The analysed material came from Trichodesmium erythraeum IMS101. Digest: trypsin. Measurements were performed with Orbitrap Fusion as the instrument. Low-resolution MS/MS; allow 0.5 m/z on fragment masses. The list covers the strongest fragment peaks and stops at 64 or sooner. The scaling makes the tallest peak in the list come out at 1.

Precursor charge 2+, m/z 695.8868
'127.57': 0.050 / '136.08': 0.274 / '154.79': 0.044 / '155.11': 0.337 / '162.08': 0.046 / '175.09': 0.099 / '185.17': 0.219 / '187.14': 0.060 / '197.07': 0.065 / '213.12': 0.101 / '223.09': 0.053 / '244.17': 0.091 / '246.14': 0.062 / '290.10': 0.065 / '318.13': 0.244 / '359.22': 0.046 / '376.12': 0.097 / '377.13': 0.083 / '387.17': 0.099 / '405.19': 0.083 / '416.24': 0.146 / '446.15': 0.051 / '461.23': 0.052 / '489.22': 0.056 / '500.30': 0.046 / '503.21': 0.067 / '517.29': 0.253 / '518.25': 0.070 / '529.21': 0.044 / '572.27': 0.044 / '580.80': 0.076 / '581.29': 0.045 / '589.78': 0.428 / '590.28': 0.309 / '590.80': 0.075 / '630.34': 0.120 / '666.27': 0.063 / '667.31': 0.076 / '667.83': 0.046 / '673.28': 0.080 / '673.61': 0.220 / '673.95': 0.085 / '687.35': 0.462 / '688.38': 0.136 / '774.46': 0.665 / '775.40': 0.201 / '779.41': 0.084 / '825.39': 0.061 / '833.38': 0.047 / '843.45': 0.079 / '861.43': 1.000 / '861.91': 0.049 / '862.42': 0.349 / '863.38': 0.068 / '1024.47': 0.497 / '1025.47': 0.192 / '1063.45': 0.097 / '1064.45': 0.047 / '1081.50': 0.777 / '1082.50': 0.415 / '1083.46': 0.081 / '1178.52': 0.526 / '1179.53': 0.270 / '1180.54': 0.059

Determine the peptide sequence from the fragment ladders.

The precursor has m/z 695.8868 and charge 2+, which gives a neutral mass of 1389.759 Da.

y-ion ladder, read starting at the C-terminus, from H2O plus a proton (19.018):
y1 175.09: +156.07 = R
y2 246.14: +71.05 = A
y3 359.22: +113.08 = L/I
y4 416.24: +57.02 = G
y5 517.29: +101.05 = T
y6 630.34: +113.05 = L/I
y7 687.35: +57.01 = G
y8 774.46: +87.11 = S
y9 861.43: +86.97 = S
y10 1024.47: +163.04 = Y
y11 1081.50: +57.03 = G
y12 1178.52: +97.02 = P
End of the y ladder to MH+: 212.25 = a gap, perhaps D + P, or L/I + V

That gives [212.25 Da]PGYSSGLTGLAR; these steps do not settle the rest. Any L could be I.

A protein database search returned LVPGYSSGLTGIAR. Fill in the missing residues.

212.25 = LV (calculated 212.152)
The whole peptide comes to 1389.762 Da, against 1389.759 measured.

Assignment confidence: near certain, 99%
Fragment matches:
136.08 → imm Y
175.09 → y1
185.17 → a2
213.12 → b2
246.14 → y2
359.22 → y3
416.24 → y4
500.30 → y5-NH3
517.29 → y5
518.25 → y5 iso1
580.80 → y12-H2O²⁺
589.78 → y12²⁺
630.34 → y6
687.35 → y7
688.38 → y7 iso1
774.46 → y8
775.40 → y8 iso1
843.45 → y9-H2O
861.43 → y9
1024.47 → y10
1025.47 → y10 iso1
1063.45 → y11-H2O
1081.50 → y11
1082.50 → y11 iso1
1178.52 → y12
1179.53 → y12 iso1